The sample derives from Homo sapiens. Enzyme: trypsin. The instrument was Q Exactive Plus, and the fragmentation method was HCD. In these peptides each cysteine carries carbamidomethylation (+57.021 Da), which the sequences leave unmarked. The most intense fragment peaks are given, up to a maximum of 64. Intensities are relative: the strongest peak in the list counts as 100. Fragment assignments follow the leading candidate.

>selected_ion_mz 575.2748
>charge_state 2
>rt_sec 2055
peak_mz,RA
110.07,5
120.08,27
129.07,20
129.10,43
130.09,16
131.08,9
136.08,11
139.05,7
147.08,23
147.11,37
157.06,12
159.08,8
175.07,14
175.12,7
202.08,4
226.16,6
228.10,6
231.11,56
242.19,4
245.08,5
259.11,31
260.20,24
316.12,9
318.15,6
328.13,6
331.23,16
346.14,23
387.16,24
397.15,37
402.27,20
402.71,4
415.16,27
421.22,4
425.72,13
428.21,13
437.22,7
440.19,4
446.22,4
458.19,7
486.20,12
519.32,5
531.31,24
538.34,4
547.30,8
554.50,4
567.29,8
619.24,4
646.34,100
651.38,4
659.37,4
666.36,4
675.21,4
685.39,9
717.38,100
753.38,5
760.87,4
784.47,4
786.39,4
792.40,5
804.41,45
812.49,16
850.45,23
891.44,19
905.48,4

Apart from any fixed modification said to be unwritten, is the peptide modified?
Yes, it is modified: cyclisation to pyroglutamate on the N-terminus.

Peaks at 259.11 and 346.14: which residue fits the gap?
Here the gap is 87.03, a match for serine (S) with its residue mass of 87.03.

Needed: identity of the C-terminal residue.
Lysine (K)

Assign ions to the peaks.
y1 147.11
y2 260.20
y3 331.23
y4 402.27
y5 531.31
y6 646.34
y7 717.38
y8 804.41
y8++ 402.71
y9 891.44
y9++ 446.22
b2 259.11
b3 346.14
b6 619.24
y1-H2O 129.10
y1-NH3 130.09
y2-H2O 242.19
y9-H2O++ 437.22
b3-H2O 328.13
b4-H2O 415.16
b5-H2O 486.20
a2 231.11
a3 318.15
internal SA-CO 131.08
internal SS-CO 147.08
internal SS-H2O 157.06
internal SA 159.08
internal SS 175.07
internal DE 245.08
internal ADE 316.12
imm. F 120.08

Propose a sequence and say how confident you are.
[Gln->pyro-Glu]-QFSSADEAALK
Certainty: 0.99
Next best: none found

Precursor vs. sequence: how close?
Compared with the calculated m/z (575.2748), the error amounts to +0.1 ppm.

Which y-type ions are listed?
y1, y2, y3, y4, y5, y6, y7, y8 and y9.

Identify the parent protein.
Methylcrotonoyl-CoA carboxylase beta chain, mitochondrial (MCCC2, Q9HCC0), residues 496 to 506.